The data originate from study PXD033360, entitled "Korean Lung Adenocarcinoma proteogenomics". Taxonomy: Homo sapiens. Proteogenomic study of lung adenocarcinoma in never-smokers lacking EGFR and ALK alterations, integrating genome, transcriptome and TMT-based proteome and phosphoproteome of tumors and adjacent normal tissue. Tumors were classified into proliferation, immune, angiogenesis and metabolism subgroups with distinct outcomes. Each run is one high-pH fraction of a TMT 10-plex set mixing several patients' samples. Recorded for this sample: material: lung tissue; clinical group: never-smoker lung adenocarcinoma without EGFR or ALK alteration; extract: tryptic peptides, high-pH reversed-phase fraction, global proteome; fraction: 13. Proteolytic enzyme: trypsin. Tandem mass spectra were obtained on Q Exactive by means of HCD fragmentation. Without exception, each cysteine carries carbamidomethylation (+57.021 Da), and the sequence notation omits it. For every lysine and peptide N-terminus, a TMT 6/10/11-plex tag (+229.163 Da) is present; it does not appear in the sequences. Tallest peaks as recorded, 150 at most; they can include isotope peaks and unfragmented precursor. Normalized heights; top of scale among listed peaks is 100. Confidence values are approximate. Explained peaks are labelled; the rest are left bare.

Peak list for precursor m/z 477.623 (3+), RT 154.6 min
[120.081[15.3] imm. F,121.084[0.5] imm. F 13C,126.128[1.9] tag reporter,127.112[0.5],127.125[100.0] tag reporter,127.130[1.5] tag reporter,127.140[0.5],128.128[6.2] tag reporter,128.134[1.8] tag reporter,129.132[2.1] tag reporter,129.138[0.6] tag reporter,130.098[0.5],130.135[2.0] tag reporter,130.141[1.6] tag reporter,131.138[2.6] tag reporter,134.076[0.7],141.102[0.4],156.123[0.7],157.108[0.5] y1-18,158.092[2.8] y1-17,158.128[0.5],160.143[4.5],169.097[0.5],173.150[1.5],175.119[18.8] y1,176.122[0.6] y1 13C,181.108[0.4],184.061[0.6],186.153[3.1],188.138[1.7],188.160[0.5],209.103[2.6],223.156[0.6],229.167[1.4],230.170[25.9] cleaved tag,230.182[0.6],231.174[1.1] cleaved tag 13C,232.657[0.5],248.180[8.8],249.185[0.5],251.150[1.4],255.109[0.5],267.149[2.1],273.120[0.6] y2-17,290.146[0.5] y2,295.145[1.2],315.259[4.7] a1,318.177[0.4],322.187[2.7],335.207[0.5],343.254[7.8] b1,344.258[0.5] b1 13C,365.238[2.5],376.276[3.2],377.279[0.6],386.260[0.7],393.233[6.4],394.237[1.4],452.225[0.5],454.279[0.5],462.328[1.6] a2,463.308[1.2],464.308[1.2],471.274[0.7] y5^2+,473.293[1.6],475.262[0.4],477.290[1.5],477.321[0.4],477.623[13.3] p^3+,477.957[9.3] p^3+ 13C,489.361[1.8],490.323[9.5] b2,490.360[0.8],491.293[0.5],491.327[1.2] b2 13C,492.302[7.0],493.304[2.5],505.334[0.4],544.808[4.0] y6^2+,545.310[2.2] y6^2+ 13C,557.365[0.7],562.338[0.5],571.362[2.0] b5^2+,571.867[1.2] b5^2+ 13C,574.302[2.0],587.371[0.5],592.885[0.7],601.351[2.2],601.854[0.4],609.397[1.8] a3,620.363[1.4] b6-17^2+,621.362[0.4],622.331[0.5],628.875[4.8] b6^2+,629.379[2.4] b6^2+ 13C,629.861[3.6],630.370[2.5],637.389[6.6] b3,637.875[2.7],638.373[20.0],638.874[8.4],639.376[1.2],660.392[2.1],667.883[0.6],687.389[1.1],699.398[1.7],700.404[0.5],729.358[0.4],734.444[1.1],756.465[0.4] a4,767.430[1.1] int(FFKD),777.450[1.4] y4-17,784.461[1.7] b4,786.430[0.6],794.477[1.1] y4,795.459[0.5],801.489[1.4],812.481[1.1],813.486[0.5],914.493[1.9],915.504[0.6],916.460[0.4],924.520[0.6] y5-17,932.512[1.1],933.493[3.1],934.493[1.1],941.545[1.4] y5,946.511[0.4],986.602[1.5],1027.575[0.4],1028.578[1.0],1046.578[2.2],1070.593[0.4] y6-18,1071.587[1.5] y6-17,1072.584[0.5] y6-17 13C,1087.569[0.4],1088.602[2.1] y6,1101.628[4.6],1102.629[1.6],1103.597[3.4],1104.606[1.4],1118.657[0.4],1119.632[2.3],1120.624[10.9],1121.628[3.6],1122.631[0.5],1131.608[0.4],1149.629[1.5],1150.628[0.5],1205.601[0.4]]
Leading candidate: IFFFKDR 0.99
Modified residues: only the fixed ones
Intensity explained: 60%
Precursor neutral mass: 1429.847 Da
Residues the ladder does not order: none